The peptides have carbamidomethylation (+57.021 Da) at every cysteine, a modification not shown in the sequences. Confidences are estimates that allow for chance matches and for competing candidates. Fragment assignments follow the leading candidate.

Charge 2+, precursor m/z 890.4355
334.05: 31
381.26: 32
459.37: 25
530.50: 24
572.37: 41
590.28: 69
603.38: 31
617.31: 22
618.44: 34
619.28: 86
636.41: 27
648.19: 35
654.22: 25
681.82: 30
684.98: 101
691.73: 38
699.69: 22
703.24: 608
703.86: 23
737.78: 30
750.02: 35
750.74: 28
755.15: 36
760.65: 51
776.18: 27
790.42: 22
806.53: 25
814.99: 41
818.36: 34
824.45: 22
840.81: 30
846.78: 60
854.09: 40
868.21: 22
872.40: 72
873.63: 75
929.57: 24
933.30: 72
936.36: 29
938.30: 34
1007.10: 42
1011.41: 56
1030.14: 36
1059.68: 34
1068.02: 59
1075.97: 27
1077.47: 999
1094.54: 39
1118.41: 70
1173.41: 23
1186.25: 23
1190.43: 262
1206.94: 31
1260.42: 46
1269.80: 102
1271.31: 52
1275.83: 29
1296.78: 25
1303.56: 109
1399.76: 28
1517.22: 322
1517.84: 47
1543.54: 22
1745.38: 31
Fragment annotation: 334.05 [y3 +APF], 1077.47 [y10], 1190.43 [y11 +L], 1303.56 [y12 +L], 590.28 [b5], 703.24 [b6 +L], 1260.42 [b11], 572.37 [b5-18], 684.98 [b6-18]
Proposed peptide: SM[+15.9949]EILLPVMETADAPF (confidence 0.85)
PTMs: oxidation on M2 | Formula: C79H126N16O26S2 | Mass error: +5.3 ppm | Intensity explained: 49% | Backbone bonds with an ion: 5 of 15 | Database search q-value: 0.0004 | From protein: Putative thiamine biosynthesis protein (CLNEO_01630, A0A136WHW1) | Protein positions: 293-308 | Residues whose order the peaks leave open: S1-I4, P7-T11, A12-D13, A14-F16

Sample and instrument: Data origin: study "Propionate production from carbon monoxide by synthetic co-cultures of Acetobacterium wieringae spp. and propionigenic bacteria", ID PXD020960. The study covers Acetobacterium wieringae and Anaerotignum neopropionicum DSM 3847. The study asks how a synthetic co-culture of the carboxydotrophic acetogen Acetobacterium wieringae strain JM and the propionigenic Anaerotignum neopropionicum converts carbon monoxide into propionate. Co-cultures grown on CO with acetate were sampled for proteomics at the acetogenic phase (day 4) and at later propionigenic phases (days 11 and 15); gel lanes were cut into slices and measured separately. The sample: strain: Acetobacterium wieringae strain JM + Anaerotignum neopropionicum DSM 3847; material: cell pellet; treatment: carbon monoxide with 20 mM acetate; medium: basal medium with 1 mM formate, 0.1 g/L yeast extract, 20 mM acetate, CO/N2/CO2 (50:30:20) headspace; time: day 15; extract: SDS lysate, in-gel trypsin digest; fraction: gel slice 3. Enzyme: trypsin. These are CID spectra acquired on LTQ Orbitrap. Expect fragment mass errors of up to 0.5 m/z.